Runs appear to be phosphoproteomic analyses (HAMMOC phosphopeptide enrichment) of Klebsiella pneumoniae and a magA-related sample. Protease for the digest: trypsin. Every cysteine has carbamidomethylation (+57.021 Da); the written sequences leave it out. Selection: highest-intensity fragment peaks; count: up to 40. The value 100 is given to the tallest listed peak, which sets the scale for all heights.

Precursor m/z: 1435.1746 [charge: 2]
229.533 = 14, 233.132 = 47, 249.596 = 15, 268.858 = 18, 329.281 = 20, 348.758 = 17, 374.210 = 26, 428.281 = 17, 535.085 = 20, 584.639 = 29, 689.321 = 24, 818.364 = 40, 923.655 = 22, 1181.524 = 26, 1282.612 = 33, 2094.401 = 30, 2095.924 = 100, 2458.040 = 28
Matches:
1. M(ox)ILTDGKPTVDDDTGLISYEDQQGNK: 60%
2. none of these: 40%
Ions assigned:
a2: 233.132
b3: 374.210
y6: 689.321
y7: 818.364
y10: 1181.524